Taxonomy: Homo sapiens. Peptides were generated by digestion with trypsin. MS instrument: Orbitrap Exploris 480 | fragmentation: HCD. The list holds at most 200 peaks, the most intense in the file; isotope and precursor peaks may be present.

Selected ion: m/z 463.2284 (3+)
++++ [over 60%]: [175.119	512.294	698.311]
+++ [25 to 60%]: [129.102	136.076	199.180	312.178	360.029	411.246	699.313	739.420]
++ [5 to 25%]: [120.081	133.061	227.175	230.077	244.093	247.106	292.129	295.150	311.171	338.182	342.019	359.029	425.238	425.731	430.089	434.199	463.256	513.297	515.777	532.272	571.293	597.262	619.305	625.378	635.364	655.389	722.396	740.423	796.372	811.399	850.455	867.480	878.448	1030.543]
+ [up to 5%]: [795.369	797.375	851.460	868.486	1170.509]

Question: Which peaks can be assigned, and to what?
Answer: 136.076 (immonium Y) | 175.119 (y_1) | 230.077 (b_3) | 244.093 (internal-DQ) | 292.129 (internal-QY) | 295.150 (y_2-17) | 312.178 (y_2) | 338.182 (internal-TVH) | 411.246 (y_3) | 425.238 (y_7-18^2+) | 425.731 (y_7-17^2+) | 512.294 (y_4) | 513.297 (y_4 isotope) | 515.777 (y_8^2+) | 571.293 (y_9-17^2+) | 625.378 (y_5) | 722.396 (y_6-17) | 739.420 (y_6) | 740.423 (y_6 isotope) | 850.455 (y_7-17) | 851.460 (y_7-17 isotope) | 867.480 (y_7) | 868.486 (y_7 isotope) | 1030.543 (y_8)

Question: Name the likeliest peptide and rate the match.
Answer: GGDQYQNITVHR
Certainty: 0.99

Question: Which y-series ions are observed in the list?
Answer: y1, y2, y3, y4, y5, y6, y7 and y8.

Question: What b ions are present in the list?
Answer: b3.

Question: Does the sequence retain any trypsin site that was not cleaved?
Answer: Count: 0.